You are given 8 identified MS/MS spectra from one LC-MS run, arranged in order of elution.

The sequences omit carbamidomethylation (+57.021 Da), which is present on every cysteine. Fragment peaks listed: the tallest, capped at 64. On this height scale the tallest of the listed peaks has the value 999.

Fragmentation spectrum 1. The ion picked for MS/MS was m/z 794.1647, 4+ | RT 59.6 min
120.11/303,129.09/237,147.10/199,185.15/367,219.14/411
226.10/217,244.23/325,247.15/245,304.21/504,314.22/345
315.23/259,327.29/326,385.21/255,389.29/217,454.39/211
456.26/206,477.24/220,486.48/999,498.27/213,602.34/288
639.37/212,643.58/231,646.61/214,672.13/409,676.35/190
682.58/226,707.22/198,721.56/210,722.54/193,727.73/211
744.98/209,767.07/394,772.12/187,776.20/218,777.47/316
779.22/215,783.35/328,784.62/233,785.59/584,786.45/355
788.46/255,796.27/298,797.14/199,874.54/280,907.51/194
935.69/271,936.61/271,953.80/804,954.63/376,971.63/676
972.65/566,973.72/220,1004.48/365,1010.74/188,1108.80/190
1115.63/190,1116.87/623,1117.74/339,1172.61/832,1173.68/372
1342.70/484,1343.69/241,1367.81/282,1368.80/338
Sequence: IAEIAASGQTPQTPALEKPAEVPGTNSAEAPK
Match probability: 0.90
Formula: C137H225N37O49
Measured neutral mass: 3172.630 Da
Annotated peaks:
120.11/303 <?>,129.09/237 <y1-H2O>,147.10/199 <y1>,185.15/367 <b2>,219.14/411 <?>
226.10/217 <?>,244.23/325 <y2>,247.15/245 <?>,304.21/504 <?>,314.22/345 <b3>
315.23/259 <?>,327.29/326 <?>,385.21/255 <?>,389.29/217 <?>,454.39/211 <?>
456.26/206 <?>,477.24/220 <?>,486.48/999 <y10++>,498.27/213 <b5 or y5-NH3>,602.34/288 <y6>
639.37/212 <?>,643.58/231 <?>,646.61/214 <?>,672.13/409 <?>,676.35/190 <?>
682.58/226 <?>,707.22/198 <?>,721.56/210 <?>,722.54/193 <?>,727.73/211 <?>
744.98/209 <y22+++>,767.07/394 <?>,772.12/187 <?>,776.20/218 <?>,777.47/316 <?>
779.22/215 <?>,783.35/328 <?>,784.62/233 <?>,785.59/584 <?>,786.45/355 <?>
788.46/255 <?>,796.27/298 <?>,797.14/199 <?>,874.54/280 <y9>,907.51/194 <?>
935.69/271 <?>,936.61/271 <?>,953.80/804 <y19++>,954.63/376 <?>,971.63/676 <y10>
972.65/566 <?>,973.72/220 <?>,1004.48/365 <y20++>,1010.74/188 <?>,1108.80/190 <?>
1115.63/190 <?>,1116.87/623 <y22++>,1117.74/339 <?>,1172.61/832 <?>,1173.68/372 <?>
1342.70/484 <?>,1343.69/241 <?>,1367.81/282 <y14>,1368.80/338 <?>

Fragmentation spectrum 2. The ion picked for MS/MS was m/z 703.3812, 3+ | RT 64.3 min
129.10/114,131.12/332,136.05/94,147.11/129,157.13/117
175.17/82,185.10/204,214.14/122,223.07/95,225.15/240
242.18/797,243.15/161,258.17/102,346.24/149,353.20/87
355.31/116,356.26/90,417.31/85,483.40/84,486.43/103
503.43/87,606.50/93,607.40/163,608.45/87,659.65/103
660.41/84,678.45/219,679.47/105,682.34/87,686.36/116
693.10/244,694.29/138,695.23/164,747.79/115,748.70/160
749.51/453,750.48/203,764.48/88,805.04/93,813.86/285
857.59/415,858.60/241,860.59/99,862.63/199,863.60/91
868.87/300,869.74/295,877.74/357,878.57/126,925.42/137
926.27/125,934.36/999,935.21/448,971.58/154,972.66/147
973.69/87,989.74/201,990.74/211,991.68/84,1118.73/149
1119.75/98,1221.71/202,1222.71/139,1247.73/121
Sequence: LQIQLQHEQQLAANFAQK
Match probability: 0.99
Formula: C93H150N28O28
Measured neutral mass: 2107.122 Da
Annotated peaks:
129.10/114 <?>,131.12/332 <?>,136.05/94 <?>,147.11/129 <y1>,157.13/117 <?>
175.17/82 <?>,185.10/204 <?>,214.14/122 <?>,223.07/95 <?>,225.15/240 <?>
242.18/797 <b2>,243.15/161 <?>,258.17/102 <?>,346.24/149 <y3>,353.20/87 <?>
355.31/116 <b3>,356.26/90 <?>,417.31/85 <?>,483.40/84 <b4>,486.43/103 <?>
503.43/87 <?>,606.50/93 <?>,607.40/163 <y5>,608.45/87 <y5 iso1>,659.65/103 <?>
660.41/84 <?>,678.45/219 <y6>,679.47/105 <y6 iso1>,682.34/87 <?>,686.36/116 <?>
693.10/244 <y12++>,694.29/138 <?>,695.23/164 <?>,747.79/115 <?>,748.70/160 <?>
749.51/453 <y7>,750.48/203 <y7 iso1>,764.48/88 <?>,805.04/93 <?>,813.86/285 <y14++>
857.59/415 <?>,858.60/241 <?>,860.59/99 <?>,862.63/199 <y8>,863.60/91 <y8 iso1>
868.87/300 <?>,869.74/295 <?>,877.74/357 <y15++>,878.57/126 <?>,925.42/137 <?>
926.27/125 <?>,934.36/999 <y16++>,935.21/448 <?>,971.58/154 <?>,972.66/147 <?>
973.69/87 <?>,989.74/201 <?>,990.74/211 <y9 or b8>,991.68/84 <?>,1118.73/149 <y10 or b9>
1119.75/98 <?>,1221.71/202 <?>,1222.71/139 <?>,1247.73/121 <y11>

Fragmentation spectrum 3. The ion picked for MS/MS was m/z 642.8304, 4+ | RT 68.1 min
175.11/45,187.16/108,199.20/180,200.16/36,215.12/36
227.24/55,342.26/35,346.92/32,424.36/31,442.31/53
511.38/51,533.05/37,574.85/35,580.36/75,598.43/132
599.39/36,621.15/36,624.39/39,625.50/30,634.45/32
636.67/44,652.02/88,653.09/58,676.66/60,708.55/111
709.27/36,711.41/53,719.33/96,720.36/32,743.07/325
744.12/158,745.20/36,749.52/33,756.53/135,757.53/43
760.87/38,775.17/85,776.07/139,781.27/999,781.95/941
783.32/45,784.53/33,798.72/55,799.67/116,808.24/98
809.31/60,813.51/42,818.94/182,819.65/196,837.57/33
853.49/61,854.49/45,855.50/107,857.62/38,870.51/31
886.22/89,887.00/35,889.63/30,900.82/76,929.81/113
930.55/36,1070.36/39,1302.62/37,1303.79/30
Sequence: RAPVSSLSGVQALGPHDFTLCAER
Match probability: 0.99
Formula: C110H178N34O35S
Measured neutral mass: 2567.292 Da
Annotated peaks:
175.11/45 <y1>,187.16/108 <?>,199.20/180 <?>,200.16/36 <?>,215.12/36 <?>
227.24/55 <?>,342.26/35 <?>,346.92/32 <?>,424.36/31 <b4>,442.31/53 <?>
511.38/51 <b5>,533.05/37 <?>,574.85/35 <y9++>,580.36/75 <b6-H2O>,598.43/132 <b6>
599.39/36 <b6 iso1>,621.15/36 <?>,624.39/39 <?>,625.50/30 <?>,634.45/32 <?>
636.67/44 <?>,652.02/88 <y11++ or y18-H2O+++>,653.09/58 <?>,676.66/60 <?>,708.55/111 <y12++>
709.27/36 <?>,711.41/53 <b7>,719.33/96 <?>,720.36/32 <?>,743.07/325 <?>
744.12/158 <?>,745.20/36 <?>,749.52/33 <y6>,756.53/135 <?>,757.53/43 <?>
760.87/38 <?>,775.17/85 <y22-H2O+++>,776.07/139 <?>,781.27/999 <y22+++>,781.95/941 <?>
783.32/45 <?>,784.53/33 <?>,798.72/55 <?>,799.67/116 <?>,808.24/98 <y14++>
809.31/60 <?>,813.51/42 <?>,818.94/182 <?>,819.65/196 <?>,837.57/33 <?>
853.49/61 <?>,854.49/45 <?>,855.50/107 <b9>,857.62/38 <y15++>,870.51/31 <?>
886.22/89 <y16++>,887.00/35 <?>,889.63/30 <?>,900.82/76 <?>,929.81/113 <y17++>
930.55/36 <?>,1070.36/39 <?>,1302.62/37 <y11>,1303.79/30 <y11 iso1>

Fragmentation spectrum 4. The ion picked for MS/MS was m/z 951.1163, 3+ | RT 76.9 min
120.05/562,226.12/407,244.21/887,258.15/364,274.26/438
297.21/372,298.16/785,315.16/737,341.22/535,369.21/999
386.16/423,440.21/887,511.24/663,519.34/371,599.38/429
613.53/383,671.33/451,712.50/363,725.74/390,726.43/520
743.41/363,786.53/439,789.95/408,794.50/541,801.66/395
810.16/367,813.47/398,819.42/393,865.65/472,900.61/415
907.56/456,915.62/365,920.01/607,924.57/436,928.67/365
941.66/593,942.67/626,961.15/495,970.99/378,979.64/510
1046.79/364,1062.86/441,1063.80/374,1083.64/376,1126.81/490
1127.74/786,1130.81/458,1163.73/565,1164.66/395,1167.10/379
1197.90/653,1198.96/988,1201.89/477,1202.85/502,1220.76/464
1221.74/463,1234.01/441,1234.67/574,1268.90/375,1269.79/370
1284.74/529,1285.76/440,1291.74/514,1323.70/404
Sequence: QDAAAAAEAADHFAQVSAFNAM(ox)QSALTK
Match probability: 0.90
Formula: C121H187N35O43S
Measured neutral mass: 2850.327 Da
Annotated peaks:
120.05/562 <imm F>,226.12/407 <?>,244.21/887 <b2>,258.15/364 <?>,274.26/438 <?>
297.21/372 <?>,298.16/785 <?>,315.16/737 <b3>,341.22/535 <?>,369.21/999 <?>
386.16/423 <?>,440.21/887 <?>,511.24/663 <?>,519.34/371 <y5>,599.38/429 <b7>
613.53/383 <?>,671.33/451 <?>,712.50/363 <?>,725.74/390 <?>,726.43/520 <?>
743.41/363 <?>,786.53/439 <?>,789.95/408 <?>,794.50/541 <y7>,801.66/395 <?>
810.16/367 <?>,813.47/398 <?>,819.42/393 <?>,865.65/472 <y16++ or y8>,900.61/415 <?>
907.56/456 <?>,915.62/365 <?>,920.01/607 <?>,924.57/436 <?>,928.67/365 <?>
941.66/593 <?>,942.67/626 <?>,961.15/495 <?>,970.99/378 <?>,979.64/510 <y9>
1046.79/364 <?>,1062.86/441 <y20++>,1063.80/374 <?>,1083.64/376 <?>,1126.81/490 <?>
1127.74/786 <?>,1130.81/458 <?>,1163.73/565 <?>,1164.66/395 <?>,1167.10/379 <b23++>
1197.90/653 <?>,1198.96/988 <?>,1201.89/477 <?>,1202.85/502 <?>,1220.76/464 <?>
1221.74/463 <?>,1234.01/441 <y24++>,1234.67/574 <?>,1268.90/375 <?>,1269.79/370 <?>
1284.74/529 <y12>,1285.76/440 <y12 iso1>,1291.74/514 <?>,1323.70/404 <?>

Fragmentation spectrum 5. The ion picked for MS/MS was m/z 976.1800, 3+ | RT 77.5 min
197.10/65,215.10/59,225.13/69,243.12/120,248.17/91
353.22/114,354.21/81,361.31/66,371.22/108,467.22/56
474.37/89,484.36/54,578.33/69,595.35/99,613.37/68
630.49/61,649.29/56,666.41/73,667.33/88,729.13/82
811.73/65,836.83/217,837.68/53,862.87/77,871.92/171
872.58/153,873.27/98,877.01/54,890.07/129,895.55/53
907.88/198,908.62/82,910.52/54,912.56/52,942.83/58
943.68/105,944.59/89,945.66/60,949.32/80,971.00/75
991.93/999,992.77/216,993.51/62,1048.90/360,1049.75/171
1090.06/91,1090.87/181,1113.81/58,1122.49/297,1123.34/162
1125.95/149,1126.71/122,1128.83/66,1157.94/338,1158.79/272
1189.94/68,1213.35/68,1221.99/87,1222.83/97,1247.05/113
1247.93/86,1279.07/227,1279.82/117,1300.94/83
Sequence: ELQNQAM(ox)NPAAASQRPNFAAGLGVILTK
Match probability: 0.99
Formula: C126H208N38O40S
Measured neutral mass: 2925.518 Da
Annotated peaks:
197.10/65 <?>,215.10/59 <a2>,225.13/69 <b2-H2O>,243.12/120 <b2>,248.17/91 <y2>
353.22/114 <b3-H2O>,354.21/81 <?>,361.31/66 <y3>,371.22/108 <b3>,467.22/56 <b4-H2O>
474.37/89 <y4>,484.36/54 <?>,578.33/69 <?>,595.35/99 <b5-H2O>,613.37/68 <?>
630.49/61 <y6>,649.29/56 <?>,666.41/73 <b6-H2O>,667.33/88 <b6-NH3>,729.13/82 <y14++>
811.73/65 <?>,836.83/217 <y16++>,837.68/53 <?>,862.87/77 <?>,871.92/171 <y17++>
872.58/153 <?>,873.27/98 <?>,877.01/54 <?>,890.07/129 <?>,895.55/53 <y26+++>
907.88/198 <y18++>,908.62/82 <?>,910.52/54 <b17-H2O++>,912.56/52 <?>,942.83/58 <?>
943.68/105 <?>,944.59/89 <?>,945.66/60 <?>,949.32/80 <?>,971.00/75 <?>
991.93/999 <y20++>,992.77/216 <?>,993.51/62 <?>,1048.90/360 <y21++>,1049.75/171 <?>
1090.06/91 <?>,1090.87/181 <?>,1113.81/58 <?>,1122.49/297 <y22++>,1123.34/162 <?>
1125.95/149 <?>,1126.71/122 <?>,1128.83/66 <?>,1157.94/338 <y23++>,1158.79/272 <?>
1189.94/68 <?>,1213.35/68 <?>,1221.99/87 <y24++>,1222.83/97 <?>,1247.05/113 <?>
1247.93/86 <?>,1279.07/227 <y25++>,1279.82/117 <?>,1300.94/83 <y13>

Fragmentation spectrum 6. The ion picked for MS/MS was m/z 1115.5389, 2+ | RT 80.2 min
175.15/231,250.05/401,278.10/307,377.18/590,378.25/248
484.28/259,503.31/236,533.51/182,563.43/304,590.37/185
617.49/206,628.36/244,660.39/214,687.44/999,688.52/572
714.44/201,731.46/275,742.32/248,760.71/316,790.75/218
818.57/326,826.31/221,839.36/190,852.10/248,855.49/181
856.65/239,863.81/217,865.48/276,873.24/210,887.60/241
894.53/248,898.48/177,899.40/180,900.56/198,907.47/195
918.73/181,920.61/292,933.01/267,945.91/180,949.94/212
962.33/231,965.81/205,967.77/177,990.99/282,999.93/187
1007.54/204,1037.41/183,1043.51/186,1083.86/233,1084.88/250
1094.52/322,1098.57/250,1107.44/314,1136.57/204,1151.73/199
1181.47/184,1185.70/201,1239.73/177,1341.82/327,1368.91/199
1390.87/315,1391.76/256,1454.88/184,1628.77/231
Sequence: NYVILDSGTSFNTMPSGELGK
Match probability: 0.90
Formula: C97H152N24O34S
Measured neutral mass: 2229.063 Da
Annotated peaks:
175.15/231 <?>,250.05/401 <a2>,278.10/307 <b2>,377.18/590 <b3>,378.25/248 <?>
484.28/259 <?>,503.31/236 <y5>,533.51/182 <?>,563.43/304 <?>,590.37/185 <y6>
617.49/206 <?>,628.36/244 <?>,660.39/214 <?>,687.44/999 <y7>,688.52/572 <y7 iso1>
714.44/201 <?>,731.46/275 <?>,742.32/248 <?>,760.71/316 <?>,790.75/218 <?>
818.57/326 <y8>,826.31/221 <?>,839.36/190 <?>,852.10/248 <?>,855.49/181 <?>
856.65/239 <?>,863.81/217 <?>,865.48/276 <?>,873.24/210 <?>,887.60/241 <?>
894.53/248 <?>,898.48/177 <?>,899.40/180 <?>,900.56/198 <?>,907.47/195 <?>
918.73/181 <?>,920.61/292 <?>,933.01/267 <?>,945.91/180 <?>,949.94/212 <?>
962.33/231 <?>,965.81/205 <?>,967.77/177 <?>,990.99/282 <?>,999.93/187 <?>
1007.54/204 <?>,1037.41/183 <?>,1043.51/186 <?>,1083.86/233 <?>,1084.88/250 <?>
1094.52/322 <?>,1098.57/250 <?>,1107.44/314 <precursor-NH3++>,1136.57/204 <?>,1151.73/199 <?>
1181.47/184 <?>,1185.70/201 <?>,1239.73/177 <?>,1341.82/327 <?>,1368.91/199 <y13>
1390.87/315 <?>,1391.76/256 <?>,1454.88/184 <?>,1628.77/231 <?>

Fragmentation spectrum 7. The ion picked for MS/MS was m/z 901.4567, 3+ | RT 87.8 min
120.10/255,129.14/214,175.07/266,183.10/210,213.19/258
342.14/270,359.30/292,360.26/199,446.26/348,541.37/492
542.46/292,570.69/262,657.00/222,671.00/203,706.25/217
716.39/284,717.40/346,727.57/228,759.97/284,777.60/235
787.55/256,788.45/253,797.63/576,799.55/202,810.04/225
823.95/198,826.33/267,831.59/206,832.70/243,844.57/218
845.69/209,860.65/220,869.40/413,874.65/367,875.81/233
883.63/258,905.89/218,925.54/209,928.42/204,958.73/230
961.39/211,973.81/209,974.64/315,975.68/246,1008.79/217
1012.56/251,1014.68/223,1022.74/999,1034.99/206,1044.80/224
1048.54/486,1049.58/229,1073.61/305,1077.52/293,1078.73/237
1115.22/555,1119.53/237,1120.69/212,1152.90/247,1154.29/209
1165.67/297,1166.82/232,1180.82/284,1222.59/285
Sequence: ETELPSPASILSSSALASSSAAQASPSR
Match probability: 0.99
Formula: C112H188N32O45
Measured neutral mass: 2701.348 Da
Annotated peaks:
120.10/255 <?>,129.14/214 <?>,175.07/266 <y1>,183.10/210 <?>,213.19/258 <b2-H2O>
342.14/270 <b3-H2O or y3-NH3>,359.30/292 <y3>,360.26/199 <?>,446.26/348 <y4>,541.37/492 <?>
542.46/292 <?>,570.69/262 <?>,657.00/222 <?>,671.00/203 <?>,706.25/217 <?>
716.39/284 <y7>,717.40/346 <?>,727.57/228 <?>,759.97/284 <?>,777.60/235 <?>
787.55/256 <y8>,788.45/253 <?>,797.63/576 <?>,799.55/202 <?>,810.04/225 <?>
823.95/198 <?>,826.33/267 <?>,831.59/206 <?>,832.70/243 <?>,844.57/218 <?>
845.69/209 <?>,860.65/220 <?>,869.40/413 <?>,874.65/367 <y9>,875.81/233 <y9 iso1>
883.63/258 <?>,905.89/218 <?>,925.54/209 <?>,928.42/204 <?>,958.73/230 <b20++>
961.39/211 <y10>,973.81/209 <?>,974.64/315 <?>,975.68/246 <?>,1008.79/217 <?>
1012.56/251 <?>,1014.68/223 <?>,1022.74/999 <?>,1034.99/206 <?>,1044.80/224 <?>
1048.54/486 <y11>,1049.58/229 <y11 iso1>,1073.61/305 <?>,1077.52/293 <?>,1078.73/237 <?>
1115.22/555 <?>,1119.53/237 <y12>,1120.69/212 <y12 iso1>,1152.90/247 <?>,1154.29/209 <?>
1165.67/297 <?>,1166.82/232 <?>,1180.82/284 <?>,1222.59/285 <?>

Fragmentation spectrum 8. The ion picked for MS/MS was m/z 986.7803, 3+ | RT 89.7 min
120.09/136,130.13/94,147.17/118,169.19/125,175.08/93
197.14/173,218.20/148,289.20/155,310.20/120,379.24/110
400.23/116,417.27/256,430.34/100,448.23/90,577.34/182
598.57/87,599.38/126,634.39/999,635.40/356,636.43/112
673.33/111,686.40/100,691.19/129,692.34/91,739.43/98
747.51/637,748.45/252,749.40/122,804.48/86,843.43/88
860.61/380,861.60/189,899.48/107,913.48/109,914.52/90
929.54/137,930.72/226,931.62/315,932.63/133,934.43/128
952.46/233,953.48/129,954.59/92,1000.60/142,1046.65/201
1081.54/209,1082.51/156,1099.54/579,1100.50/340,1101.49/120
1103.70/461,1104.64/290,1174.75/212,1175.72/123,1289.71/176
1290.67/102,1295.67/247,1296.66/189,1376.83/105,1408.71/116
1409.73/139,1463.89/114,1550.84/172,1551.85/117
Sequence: GEAGGFCSDAFPVISSSDAGDALLGCQAAK
Match probability: 0.99
Formula: C124H192N34O46S2
Measured neutral mass: 2957.319 Da
Annotated peaks:
120.09/136 <imm F>,130.13/94 <?>,147.17/118 <y1>,169.19/125 <b2-H2O>,175.08/93 <?>
197.14/173 <?>,218.20/148 <y2>,289.20/155 <y3>,310.20/120 <?>,379.24/110 <?>
400.23/116 <?>,417.27/256 <y4>,430.34/100 <?>,448.23/90 <?>,577.34/182 <y5>
598.57/87 <?>,599.38/126 <?>,634.39/999 <y6>,635.40/356 <y6 iso1>,636.43/112 <?>
673.33/111 <?>,686.40/100 <?>,691.19/129 <?>,692.34/91 <?>,739.43/98 <b15-H2O++>
747.51/637 <y7>,748.45/252 <?>,749.40/122 <?>,804.48/86 <?>,843.43/88 <?>
860.61/380 <y8>,861.60/189 <y8 iso1>,899.48/107 <?>,913.48/109 <?>,914.52/90 <?>
929.54/137 <?>,930.72/226 <y19++>,931.62/315 <y9>,932.63/133 <y9 iso1>,934.43/128 <b10-H2O>
952.46/233 <b10>,953.48/129 <b10 iso1>,954.59/92 <?>,1000.60/142 <?>,1046.65/201 <y10>
1081.54/209 <b11-H2O>,1082.51/156 <b11-H2O iso1>,1099.54/579 <b11>,1100.50/340 <b11 iso1>,1101.49/120 <?>
1103.70/461 <y11>,1104.64/290 <y11 iso1>,1174.75/212 <y12>,1175.72/123 <y12 iso1>,1289.71/176 <y13>
1290.67/102 <y13 iso1>,1295.67/247 <b13>,1296.66/189 <b13 iso1>,1376.83/105 <y14>,1408.71/116 <b14>
1409.73/139 <?>,1463.89/114 <y15>,1550.84/172 <y16>,1551.85/117 <y16 iso1>

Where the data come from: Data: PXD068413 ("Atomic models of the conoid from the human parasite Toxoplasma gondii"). The sample material stems from Toxoplasma gondii. Cryo-EM structures of the Toxoplasma gondii conoid complexes were determined and conoid proteins identified. Proteomics of isolated conoid preparations (gel-separated, pooled sections) supported protein identification; a single run is deposited. Digested with trypsin. Instrument for these spectra: Orbitrap Eclipse. Expect fragment mass errors of up to 0.5 m/z.